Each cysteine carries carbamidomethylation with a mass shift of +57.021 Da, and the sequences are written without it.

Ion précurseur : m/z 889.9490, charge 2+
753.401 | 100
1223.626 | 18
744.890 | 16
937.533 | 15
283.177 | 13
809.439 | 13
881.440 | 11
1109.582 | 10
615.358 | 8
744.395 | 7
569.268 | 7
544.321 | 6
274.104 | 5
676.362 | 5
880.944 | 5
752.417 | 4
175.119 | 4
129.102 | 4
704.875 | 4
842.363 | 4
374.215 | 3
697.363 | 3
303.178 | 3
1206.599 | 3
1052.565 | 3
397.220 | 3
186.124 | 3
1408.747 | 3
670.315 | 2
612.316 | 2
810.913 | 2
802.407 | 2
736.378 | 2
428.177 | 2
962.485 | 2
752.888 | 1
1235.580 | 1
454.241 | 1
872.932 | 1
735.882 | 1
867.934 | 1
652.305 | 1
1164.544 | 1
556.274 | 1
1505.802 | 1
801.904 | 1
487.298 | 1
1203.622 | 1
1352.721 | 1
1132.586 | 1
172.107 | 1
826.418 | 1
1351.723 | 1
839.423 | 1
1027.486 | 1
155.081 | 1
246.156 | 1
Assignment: TGDPGKNGDKGHAGLAGAR (99%)
Cleavages seen: 18 of 18
Order taken from the database: none
Annotated peaks: 753.401 = y16²⁺, 1223.626 = y13, 744.890 = y16-NH3²⁺, 937.533 = y10, 283.177 = internal-PGK, 809.439 = y9, 881.440 = p-NH3²⁺, 1109.582 = y12, 615.358 = y7, 744.395 = y16-H2O²⁺, 569.268 = internal-PGKNGD, 544.321 = y6, 274.104 = b3, 676.362 = y14²⁺, 880.944 = p-H2O²⁺, 752.417 = y8, 175.119 = y1, 704.875 = y15²⁺, 842.363 = b9, 374.215 = y4, 303.178 = y3, 1206.599 = y13-NH3, 1052.565 = y11, 397.220 = internal-PGKN, 186.124 = internal-GK, 1408.747 = y15, 670.315 = b7, 612.316 = y13²⁺, 810.913 = y17²⁺, 802.407 = y17-NH3²⁺, 428.177 = b5, 1235.580 = b13, 454.241 = internal-PGKNG, 652.305 = b7-H2O, 1164.544 = b12, 556.274 = b6, 1505.802 = y16, 801.904 = y17-H2O²⁺, 487.298 = y5, 1352.721 = y14 isotope, 1351.723 = y14, 839.423 = y18²⁺, 1027.486 = b11, 155.081 = internal-PG, 246.156 = y2

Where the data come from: Sample from Homo sapiens. The sample: clinical group: histologically normal; time: fetal; material: gut; extract: basic reversed-phase peptide fractionation; method: basic reversed-phase fractionation, LTQ Orbitrap Elite; fraction: 10. The spectra were recorded with HCD fragmentation.